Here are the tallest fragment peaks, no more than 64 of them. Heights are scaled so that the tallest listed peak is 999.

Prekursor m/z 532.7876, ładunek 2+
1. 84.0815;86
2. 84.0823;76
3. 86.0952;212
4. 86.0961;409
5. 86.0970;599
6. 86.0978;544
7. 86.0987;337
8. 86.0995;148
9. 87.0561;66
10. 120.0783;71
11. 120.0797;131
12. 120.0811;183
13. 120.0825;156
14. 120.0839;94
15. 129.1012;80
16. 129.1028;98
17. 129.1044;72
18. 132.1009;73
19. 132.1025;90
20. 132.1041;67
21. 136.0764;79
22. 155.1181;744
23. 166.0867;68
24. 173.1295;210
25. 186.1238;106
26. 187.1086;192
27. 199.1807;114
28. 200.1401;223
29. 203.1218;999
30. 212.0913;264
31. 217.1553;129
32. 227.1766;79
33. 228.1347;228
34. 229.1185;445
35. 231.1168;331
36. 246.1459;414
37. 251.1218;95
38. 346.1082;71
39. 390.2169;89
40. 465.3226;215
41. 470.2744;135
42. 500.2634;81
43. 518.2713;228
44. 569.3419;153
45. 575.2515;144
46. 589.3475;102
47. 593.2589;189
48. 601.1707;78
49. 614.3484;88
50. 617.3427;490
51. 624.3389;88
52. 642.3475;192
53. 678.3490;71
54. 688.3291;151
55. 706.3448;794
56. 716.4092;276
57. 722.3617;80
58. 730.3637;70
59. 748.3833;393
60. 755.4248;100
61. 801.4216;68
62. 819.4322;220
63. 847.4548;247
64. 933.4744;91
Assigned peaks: {"y1 +I": 132.1025, "y2 +N": 246.1459, "b5": 593.2589, "b6 +L": 706.3448, "b7 +I": 819.4322, "b8 +N": 933.4744, "y2-18": 228.1347, "y2-17": 229.1185, "b5-18": 575.2515, "b6-64": 642.3475, "b7-18": 801.4216, "a6": 678.3490, "immonium K-17": 84.0815, "immonium L/I": 86.0961, "immonium N": 87.0561}
Proposed sequence: KM(ox)DTTLINI - 0.99
Chemical formula: C45H81N11O16S; Theoretical neutral mass: 1063.5583 Da; Mass error: +2.2 ppm; Cleavages seen: 4 of 8; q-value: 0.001; Protein: Bridge-like lipid transfer protein family member 1 (BLTP1, Q2LD37); Position in protein: 4235-4243; Organism: Homo sapiens; Precursor neutral mass: 1063.561 Da; Order not shown by the fragments: K1-T5

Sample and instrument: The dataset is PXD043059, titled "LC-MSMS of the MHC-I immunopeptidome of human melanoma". This one is from Homo sapiens. Recorded for this sample: extract: MHC class I immunoprecipitated peptides. The peptides were not produced by a protease digestion step. Tandem mass spectra were obtained on orbitrap.